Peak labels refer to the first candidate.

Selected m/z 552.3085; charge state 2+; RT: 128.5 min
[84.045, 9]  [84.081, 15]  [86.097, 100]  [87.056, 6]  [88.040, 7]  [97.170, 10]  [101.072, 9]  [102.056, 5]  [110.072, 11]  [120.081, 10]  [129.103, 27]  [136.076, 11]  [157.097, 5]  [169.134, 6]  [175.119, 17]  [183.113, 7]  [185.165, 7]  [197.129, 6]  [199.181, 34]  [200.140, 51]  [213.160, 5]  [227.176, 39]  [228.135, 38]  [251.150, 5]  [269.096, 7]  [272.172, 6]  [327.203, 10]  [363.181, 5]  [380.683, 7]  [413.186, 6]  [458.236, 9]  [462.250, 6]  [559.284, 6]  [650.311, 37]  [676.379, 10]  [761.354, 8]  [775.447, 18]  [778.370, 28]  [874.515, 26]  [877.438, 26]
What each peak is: 86.097 is immonium L/I | 200.140 is int. VQ-CO | 227.176 is b2 | 228.135 is int. VQ | 650.311 is y6 | 199.181 is a2 | 778.370 is y7 | 877.438 is y8 | 175.119 is y1 | 84.045 is immonium Q-NH3 | 101.072 is immonium Q | 185.165 is int. LV-CO | 462.250 is y4 | 363.181 is y3 | 213.160 is int. LV
Match: LLVQGMVMGR
Reliability: high, 99%
Modifications: none
Molecular formula: C47H86N14O12S2
Calculated monoisotopic mass: 1102.5991 Da
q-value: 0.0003
Protein match: leucine--tRNA ligase (LeuRS-m, Q9VZ82)
Position in protein: 535-544
Organism: Drosophila melanogaster
Neutral mass: 1102.602 Da
Residues the ladder does not order: G5-M6, M8-G9

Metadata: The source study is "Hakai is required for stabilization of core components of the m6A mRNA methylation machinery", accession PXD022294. The biological source of the sample is Drosophila melanogaster. The digest was prepared with trypsin. Acquisition: HCD on Q Exactive Plus.